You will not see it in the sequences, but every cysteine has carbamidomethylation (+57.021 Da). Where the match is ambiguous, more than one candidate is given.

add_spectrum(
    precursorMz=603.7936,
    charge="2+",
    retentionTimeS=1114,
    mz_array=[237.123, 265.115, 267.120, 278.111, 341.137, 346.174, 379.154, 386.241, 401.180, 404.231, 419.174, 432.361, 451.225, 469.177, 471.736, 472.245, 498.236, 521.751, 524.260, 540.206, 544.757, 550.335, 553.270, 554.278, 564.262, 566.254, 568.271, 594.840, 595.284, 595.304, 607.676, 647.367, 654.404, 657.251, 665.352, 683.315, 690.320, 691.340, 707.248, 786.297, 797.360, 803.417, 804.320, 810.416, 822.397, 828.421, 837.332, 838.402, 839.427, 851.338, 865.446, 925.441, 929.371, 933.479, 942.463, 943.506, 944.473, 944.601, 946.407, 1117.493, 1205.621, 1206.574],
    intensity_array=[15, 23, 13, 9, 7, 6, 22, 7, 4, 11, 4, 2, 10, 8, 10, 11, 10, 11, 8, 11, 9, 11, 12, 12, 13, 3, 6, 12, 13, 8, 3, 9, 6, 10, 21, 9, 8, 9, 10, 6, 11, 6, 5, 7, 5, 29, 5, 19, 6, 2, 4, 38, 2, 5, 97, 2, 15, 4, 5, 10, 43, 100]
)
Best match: TYNYDFQKK (high)
Monoisotopic mass: 1205.5717 Da
Cleavages seen: 6 of 8
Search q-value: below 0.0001
Protein match: Uncharacterized conserved protein (SAMN05444388_10135, A0A1M5FPD4)
Location: 27-35
Protein's organism: Flavobacterium johnsoniae
Residues the ladder does not order: Q7-K9
Assignments:
1206.574 parent
942.463 y7
925.441 y7-NH3
828.421 y6
265.115 b2
665.352 y5
237.123 a2
595.284 parent-NH3++
553.270 y8++
404.231 int. FQK
540.206 int. NYDF
550.335 y4
471.736 y7++
657.251 b5
544.757 y8-NH3++
386.241 y3-NH3
810.416 y6-H2O
786.297 b6-H2O
804.320 b6

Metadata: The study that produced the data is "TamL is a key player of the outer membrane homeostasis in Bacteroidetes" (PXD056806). The material is from Flavobacterium johnsoniae. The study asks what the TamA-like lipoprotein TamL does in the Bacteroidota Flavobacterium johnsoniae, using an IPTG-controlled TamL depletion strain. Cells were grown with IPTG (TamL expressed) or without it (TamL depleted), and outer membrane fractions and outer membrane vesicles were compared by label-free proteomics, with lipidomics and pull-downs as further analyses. Experimental condition: medium: CYE medium. The digestion used trypsin. Acquisition was done on timsTOF Pro.